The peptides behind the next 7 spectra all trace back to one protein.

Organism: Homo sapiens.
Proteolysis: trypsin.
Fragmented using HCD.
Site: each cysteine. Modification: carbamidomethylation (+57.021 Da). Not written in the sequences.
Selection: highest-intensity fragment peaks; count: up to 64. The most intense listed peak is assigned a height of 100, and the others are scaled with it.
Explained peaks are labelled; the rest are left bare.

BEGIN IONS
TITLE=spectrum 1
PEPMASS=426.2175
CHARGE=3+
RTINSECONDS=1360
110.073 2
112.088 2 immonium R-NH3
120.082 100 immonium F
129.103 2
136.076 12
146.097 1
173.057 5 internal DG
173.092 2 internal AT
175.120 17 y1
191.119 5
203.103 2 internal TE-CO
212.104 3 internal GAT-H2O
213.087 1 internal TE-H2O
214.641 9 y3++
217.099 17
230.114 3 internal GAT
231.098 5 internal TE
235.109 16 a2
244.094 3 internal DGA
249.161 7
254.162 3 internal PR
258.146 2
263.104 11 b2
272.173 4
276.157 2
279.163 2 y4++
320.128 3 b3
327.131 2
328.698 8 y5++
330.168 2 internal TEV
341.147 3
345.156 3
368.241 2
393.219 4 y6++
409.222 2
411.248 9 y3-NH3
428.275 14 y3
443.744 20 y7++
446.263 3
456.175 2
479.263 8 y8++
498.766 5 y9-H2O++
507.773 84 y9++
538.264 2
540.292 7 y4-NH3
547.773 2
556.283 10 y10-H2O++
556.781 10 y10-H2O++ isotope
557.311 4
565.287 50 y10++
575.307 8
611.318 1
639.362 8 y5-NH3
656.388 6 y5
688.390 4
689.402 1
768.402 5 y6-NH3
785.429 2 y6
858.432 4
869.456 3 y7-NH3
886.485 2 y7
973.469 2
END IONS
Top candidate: FDGATEVEPRR (prob. 99%)

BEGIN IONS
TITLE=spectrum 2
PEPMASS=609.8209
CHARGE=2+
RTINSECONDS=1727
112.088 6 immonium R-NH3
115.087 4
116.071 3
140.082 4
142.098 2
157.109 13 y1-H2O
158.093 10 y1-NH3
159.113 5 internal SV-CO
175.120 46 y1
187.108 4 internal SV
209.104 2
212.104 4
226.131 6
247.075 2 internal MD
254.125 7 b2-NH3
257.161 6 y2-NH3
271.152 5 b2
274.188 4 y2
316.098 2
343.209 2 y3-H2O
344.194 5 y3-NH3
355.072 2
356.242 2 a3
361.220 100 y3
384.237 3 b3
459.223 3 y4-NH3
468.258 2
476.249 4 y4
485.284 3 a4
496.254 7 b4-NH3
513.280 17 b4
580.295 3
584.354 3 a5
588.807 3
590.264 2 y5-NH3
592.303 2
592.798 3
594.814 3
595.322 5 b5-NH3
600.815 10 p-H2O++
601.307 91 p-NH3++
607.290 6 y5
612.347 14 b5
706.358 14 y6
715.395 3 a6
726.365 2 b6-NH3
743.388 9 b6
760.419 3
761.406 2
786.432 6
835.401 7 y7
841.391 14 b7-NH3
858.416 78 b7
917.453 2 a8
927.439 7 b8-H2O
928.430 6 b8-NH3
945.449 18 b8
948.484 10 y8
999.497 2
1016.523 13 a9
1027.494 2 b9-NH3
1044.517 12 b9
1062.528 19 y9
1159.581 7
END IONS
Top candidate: RNLEVMDSVR (prob. 99%)

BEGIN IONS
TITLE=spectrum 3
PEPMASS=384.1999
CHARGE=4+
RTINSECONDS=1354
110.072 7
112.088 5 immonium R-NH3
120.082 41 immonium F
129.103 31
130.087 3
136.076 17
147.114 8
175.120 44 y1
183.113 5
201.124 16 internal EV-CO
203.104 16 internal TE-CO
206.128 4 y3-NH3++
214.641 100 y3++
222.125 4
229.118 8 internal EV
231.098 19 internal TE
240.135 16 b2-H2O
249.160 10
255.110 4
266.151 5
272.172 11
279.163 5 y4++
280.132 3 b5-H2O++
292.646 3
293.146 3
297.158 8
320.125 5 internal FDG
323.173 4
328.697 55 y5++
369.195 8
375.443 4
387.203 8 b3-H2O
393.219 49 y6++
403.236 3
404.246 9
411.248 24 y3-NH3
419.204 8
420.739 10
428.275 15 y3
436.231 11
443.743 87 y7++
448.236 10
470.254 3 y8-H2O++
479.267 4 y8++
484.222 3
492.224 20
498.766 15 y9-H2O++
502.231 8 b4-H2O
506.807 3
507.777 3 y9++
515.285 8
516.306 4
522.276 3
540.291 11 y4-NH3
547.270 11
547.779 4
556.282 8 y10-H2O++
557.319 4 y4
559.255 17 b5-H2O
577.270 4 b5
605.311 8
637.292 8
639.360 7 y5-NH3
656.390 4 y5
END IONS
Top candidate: EKFDGATEVEPRR (prob. 99%)

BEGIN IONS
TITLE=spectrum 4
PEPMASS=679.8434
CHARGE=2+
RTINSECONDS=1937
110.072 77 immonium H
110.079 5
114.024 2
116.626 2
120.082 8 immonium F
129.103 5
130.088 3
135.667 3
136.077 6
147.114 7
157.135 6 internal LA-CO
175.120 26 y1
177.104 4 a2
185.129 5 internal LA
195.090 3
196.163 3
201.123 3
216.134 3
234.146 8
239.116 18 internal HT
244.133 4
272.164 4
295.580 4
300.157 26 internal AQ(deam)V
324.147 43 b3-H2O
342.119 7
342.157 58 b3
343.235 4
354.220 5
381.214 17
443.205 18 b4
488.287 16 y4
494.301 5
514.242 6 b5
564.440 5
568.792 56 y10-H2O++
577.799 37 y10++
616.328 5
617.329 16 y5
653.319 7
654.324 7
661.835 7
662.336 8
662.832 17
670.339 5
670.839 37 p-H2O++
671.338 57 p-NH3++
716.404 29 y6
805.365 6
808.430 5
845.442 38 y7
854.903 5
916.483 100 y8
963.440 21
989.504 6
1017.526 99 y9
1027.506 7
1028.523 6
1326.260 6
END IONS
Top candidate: GFHTAQ(deam)VELAER (prob. 99%)

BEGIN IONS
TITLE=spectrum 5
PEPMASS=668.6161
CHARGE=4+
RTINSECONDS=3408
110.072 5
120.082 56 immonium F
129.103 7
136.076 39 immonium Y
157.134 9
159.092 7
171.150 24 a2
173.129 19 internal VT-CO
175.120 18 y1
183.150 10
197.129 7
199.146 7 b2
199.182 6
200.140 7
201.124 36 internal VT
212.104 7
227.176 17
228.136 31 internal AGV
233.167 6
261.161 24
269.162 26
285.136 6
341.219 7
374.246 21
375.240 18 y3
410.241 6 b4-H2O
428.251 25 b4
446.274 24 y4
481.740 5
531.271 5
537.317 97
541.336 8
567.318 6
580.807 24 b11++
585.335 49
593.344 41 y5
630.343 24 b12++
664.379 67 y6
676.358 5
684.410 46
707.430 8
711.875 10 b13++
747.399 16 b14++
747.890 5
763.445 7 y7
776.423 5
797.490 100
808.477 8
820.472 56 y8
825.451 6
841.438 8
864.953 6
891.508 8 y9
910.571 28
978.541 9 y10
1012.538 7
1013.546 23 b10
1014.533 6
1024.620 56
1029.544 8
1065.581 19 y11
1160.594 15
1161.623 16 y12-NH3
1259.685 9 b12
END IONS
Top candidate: VVTQGTREAAFVYAISSAGVAFAVTR (prob. 99%)

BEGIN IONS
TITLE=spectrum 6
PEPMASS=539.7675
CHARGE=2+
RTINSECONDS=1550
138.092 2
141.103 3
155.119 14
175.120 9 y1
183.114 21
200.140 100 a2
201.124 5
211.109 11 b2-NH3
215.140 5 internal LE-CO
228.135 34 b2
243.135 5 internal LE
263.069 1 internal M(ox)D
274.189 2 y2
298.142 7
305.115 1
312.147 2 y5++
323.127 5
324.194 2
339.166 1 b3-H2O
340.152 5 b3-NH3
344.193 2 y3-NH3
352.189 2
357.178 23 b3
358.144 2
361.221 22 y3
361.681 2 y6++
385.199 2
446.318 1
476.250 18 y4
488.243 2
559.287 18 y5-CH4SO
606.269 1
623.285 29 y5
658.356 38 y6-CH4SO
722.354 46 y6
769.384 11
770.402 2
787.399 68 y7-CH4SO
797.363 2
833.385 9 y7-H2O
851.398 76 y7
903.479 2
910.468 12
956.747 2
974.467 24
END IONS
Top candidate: NLEVM(ox)DSVR (prob. 99%)

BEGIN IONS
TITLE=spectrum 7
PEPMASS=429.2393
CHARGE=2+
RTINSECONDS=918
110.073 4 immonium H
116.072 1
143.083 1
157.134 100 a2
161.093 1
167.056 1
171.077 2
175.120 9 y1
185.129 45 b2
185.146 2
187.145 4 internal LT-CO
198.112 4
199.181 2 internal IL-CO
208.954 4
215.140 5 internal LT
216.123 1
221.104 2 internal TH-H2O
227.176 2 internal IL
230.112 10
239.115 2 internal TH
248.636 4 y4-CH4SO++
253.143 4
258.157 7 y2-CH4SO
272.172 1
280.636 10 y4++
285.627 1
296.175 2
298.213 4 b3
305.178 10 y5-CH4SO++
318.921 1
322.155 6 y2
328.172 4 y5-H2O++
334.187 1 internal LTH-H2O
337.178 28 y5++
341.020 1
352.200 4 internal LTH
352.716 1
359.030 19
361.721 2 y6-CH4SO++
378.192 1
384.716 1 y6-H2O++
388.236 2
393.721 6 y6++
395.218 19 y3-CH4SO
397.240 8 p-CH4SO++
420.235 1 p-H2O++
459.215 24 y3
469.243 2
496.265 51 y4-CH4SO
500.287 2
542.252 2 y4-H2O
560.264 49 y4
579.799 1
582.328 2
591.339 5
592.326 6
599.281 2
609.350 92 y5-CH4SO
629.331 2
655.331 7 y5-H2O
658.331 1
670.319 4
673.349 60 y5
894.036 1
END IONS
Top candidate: AILTHM(ox)R (prob. 99%)

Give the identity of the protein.
Protein Wnt-4 (WNT4, P56705).

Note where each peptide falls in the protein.
RNLEVMDSVR (59-68), NLEVMDSVR (60-68), VVTQGTREAAFVYAISSAGVAFAVTR (101-126), AILTHMR (197-203), EKFDGATEVEPRR (236-248), FDGATEVEPRR (238-248), GFHTAQVELAER (314-325).

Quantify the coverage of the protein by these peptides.
19% coverage, from 68 of 351 residues.